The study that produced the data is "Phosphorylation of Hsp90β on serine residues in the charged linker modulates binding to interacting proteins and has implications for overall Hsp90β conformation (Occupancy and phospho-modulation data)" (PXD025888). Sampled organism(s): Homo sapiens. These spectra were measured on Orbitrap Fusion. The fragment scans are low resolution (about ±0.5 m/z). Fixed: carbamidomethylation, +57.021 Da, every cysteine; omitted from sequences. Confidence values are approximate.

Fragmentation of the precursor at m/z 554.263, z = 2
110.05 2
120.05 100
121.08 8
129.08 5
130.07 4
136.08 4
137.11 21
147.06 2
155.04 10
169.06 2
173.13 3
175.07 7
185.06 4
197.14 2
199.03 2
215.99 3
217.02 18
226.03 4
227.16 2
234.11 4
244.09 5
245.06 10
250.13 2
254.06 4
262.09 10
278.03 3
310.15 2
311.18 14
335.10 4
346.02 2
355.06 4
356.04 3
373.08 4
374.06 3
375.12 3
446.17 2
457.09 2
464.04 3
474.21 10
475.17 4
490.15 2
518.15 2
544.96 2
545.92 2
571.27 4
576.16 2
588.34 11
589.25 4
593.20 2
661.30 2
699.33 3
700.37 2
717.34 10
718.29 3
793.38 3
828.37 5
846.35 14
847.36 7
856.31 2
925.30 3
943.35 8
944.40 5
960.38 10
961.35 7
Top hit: FNEENYGVK[Label:13C(6)15N(2)] (confidence 99%)
Theoretical neutral mass: 1106.5124 Da
Protein match: Ataxin-2-like protein (ATXN2L, Q8WWM7)
Location: 259-267
Fragment annotation: 136.08 (immonium Y) | 137.11 (y1-H2O) | 155.04 (y1) | 234.11 (a2) | 244.09 (b2-H2O) | 245.06 (b2-NH3) | 254.06 (y2) | 262.09 (b2) | 311.18 (y3) | 373.08 (b3-H2O) | 474.21 (y4) | 475.17 (y4 isotope) | 571.27 (y5-NH3) | 588.34 (y5) | 589.25 (y5 isotope) | 699.33 (y6-H2O) | 717.34 (y6) | 718.29 (y6 isotope) | 828.37 (y7-H2O) | 846.35 (y7) | 847.36 (y7 isotope) | 943.35 (y8-NH3) | 944.40 (y8-NH3 isotope) | 960.38 (y8) | 961.35 (y8 isotope)